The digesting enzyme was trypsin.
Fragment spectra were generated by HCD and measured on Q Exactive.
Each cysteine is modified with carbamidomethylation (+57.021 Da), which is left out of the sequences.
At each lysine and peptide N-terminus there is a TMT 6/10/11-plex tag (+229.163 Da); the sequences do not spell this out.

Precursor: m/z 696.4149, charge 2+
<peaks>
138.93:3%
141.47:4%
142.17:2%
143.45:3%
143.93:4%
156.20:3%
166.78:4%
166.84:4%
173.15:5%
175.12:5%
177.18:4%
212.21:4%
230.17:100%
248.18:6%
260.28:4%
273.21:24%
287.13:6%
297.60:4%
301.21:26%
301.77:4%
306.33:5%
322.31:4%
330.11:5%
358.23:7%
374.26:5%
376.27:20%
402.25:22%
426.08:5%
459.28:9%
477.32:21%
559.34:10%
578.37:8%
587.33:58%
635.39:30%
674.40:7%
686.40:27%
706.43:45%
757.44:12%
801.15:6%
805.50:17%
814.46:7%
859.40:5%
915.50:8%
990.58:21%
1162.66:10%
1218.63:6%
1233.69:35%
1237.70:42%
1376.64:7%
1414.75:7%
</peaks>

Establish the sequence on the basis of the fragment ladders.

The 2+ precursor ion, m/z 696.4149, has neutral mass 1390.815 Da.

Reading the y ions from the C-terminus, with water plus a proton (19.018) as the start:
y1 376.27: +357.25 = K(+229.16)
y2 477.32: +101.05 = T
y3 578.37: +101.05 = T
y4 635.39: +57.02 = G
y5 706.43: +71.04 = A
y6 805.50: +99.07 = V
y8 990.58: +185.08 = perhaps A + N, or G + Q (order unknown)
The gap from the last y ion to the whole peptide (MH+) is 401.24, which corresponds to perhaps A + T, after taking off the terminal +229.16 (order unknown)

b series (read from the N-terminus; start 1.007, a proton):
b1 301.21: +300.20 = A with the terminal +229.16
b2 402.25: +101.04 = T
b3 459.28: +57.03 = G
b4 587.33: +128.05 = Q
b5 686.40: +99.07 = V
b6 757.44: +71.04 = A
b7 814.46: +57.02 = G
b8 915.50: +101.04 = T
From the final b ion to the full peptide (MH+, water subtracted): 458.31 = perhaps K(+229.16) + T (order unknown)

The peptide assignment is ATGQVAGTTK, for which the calculated mass is 1390.819 Da.

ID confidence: 0.99
Peaks accounted for:
- y1, 376.27
- y2, 477.32
- y3, 578.37
- y4, 635.39
- y5, 706.43
- y6, 805.50
- y8, 990.58
- b1, 301.21
- b2, 402.25
- b3, 459.28
- b4, 587.33
- b5, 686.40
- b6, 757.44
- b7, 814.46
- b8, 915.50
- a1, 273.21
- a2, 374.26
- a4, 559.34
- internal-TGQ, 287.13
- tag ion, 230.17